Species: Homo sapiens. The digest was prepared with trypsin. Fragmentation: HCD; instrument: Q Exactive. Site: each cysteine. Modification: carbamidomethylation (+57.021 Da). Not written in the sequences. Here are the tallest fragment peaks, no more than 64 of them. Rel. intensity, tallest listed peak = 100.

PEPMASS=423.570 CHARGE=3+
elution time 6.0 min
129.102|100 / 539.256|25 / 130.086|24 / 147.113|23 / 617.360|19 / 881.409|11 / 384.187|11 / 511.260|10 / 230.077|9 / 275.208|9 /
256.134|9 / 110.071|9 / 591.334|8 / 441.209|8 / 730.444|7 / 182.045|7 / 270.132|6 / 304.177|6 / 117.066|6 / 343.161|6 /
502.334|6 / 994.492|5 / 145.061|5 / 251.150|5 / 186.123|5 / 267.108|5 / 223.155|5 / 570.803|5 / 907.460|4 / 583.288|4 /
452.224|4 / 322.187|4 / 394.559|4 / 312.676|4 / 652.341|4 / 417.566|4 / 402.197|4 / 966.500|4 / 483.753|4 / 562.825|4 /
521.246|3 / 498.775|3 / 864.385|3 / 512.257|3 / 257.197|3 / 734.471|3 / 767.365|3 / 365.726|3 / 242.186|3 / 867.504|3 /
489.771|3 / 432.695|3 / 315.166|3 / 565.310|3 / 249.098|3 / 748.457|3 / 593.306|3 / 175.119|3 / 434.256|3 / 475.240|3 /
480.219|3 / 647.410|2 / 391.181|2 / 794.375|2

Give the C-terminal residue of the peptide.
K, that is, lysine.

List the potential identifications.
SGKEHIDNIKK
Confidence in the match: high, 99%
Not ruled out: none in contention

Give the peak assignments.
immonium H at 110.071; a2 at 117.066; y1-H2O at 129.102; y1-NH3 at 130.086; b2 at 145.061; y1 at 147.113; internal-GK at 186.123; internal-HI-CO at 223.155; internal-DN at 230.077; internal-IK at 242.186; internal-EH-H2O at 249.098; internal-HI at 251.150; y2-H2O at 257.197; internal-EH at 267.108; b5++ at 270.132; y2 at 275.208; internal-GKE at 315.166; internal-IDN at 343.161; y6++ at 365.726; b7++ at 384.187; y10+++ at 394.559; b4 at 402.197; precursor-H2O+++ at 417.566; b8-NH3++ at 432.695; y7++ at 434.256; b8++ at 441.209; internal-GKEH at 452.224; internal-HIDN at 480.219; y8-H2O++ at 489.771; y8++ at 498.775; y4 at 502.334; a5 at 511.260; b5-H2O at 521.246; b5 at 539.256; y9++ at 562.825; y10++ at 591.334; y5 at 617.360; b6 at 652.341; y6 at 730.444; b7 at 767.365; b8-NH3 at 864.385; y7 at 867.504; b8 at 881.409; a9 at 966.500; b9 at 994.492